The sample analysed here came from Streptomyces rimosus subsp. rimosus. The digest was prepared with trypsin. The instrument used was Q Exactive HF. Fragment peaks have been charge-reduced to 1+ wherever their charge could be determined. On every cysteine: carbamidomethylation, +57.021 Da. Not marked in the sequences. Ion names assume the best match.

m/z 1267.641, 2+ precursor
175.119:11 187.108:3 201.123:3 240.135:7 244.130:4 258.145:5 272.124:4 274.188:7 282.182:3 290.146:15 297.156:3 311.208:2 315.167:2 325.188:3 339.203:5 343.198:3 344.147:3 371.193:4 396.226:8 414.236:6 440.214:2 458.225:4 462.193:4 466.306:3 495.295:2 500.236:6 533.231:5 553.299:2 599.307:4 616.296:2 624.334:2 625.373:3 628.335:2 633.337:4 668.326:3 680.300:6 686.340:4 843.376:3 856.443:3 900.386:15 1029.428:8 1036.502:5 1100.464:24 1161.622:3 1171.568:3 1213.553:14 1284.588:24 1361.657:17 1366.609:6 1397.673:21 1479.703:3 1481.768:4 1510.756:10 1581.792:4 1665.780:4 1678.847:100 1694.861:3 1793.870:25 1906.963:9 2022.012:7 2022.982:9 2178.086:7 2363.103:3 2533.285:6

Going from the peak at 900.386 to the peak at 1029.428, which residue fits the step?
Difference 129.042, in line with glutamate (E) (residue mass 129.043).

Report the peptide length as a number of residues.
A total of 25 residues.

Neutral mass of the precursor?
It is 2533.267 Da, since (m/z − 1.00728) × 2 gives that value.

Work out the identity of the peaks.
y1 +R 175.119
y2 +D 290.146
y4 +GD 462.193
y5 +A 533.231
y6 +F 680.300
y8 +GY 900.386
y9 +E 1029.428
y10 +A 1100.464
y11 +I 1213.553
y12 +A 1284.588
y13 +L 1397.673
y14 +L 1510.756
y15 +A 1581.792
y16 +P 1678.847
y17 +D 1793.870
y18 +L 1906.963
y21 +GVD 2178.086
b3 +AVS 258.145
b5 +VG 414.236
b7 +VD 628.335
b9 +LD 856.443
b3-H2O 240.135
b4-H2O 339.203
b5-H2O 396.226
b6-H2O 495.295
internal VS 187.108
internal SVG 244.130
internal GVD 272.124
internal PAL 282.182
internal VSVG 343.198
internal DLD 344.147
internal VGVD 371.193
internal PALLA 466.306

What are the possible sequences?
  AVSVGVDLDPALLAIAEGYFAGDDR [0.99]

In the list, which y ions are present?
y1, y2, y4, y5, y6, y8, y9, y10, y11, y12, y13, y14, y15, y16, y17, y18 and y21.

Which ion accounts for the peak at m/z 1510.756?
You are looking at y14 at m/z 1510.756, which corresponds to the last 14 residues (LLAIAEGYFAGDDR), charge 1+.

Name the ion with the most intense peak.
m/z 1678.847: y16, the last 16 residues (PALLAIAEGYFAGDDR), charge 1+.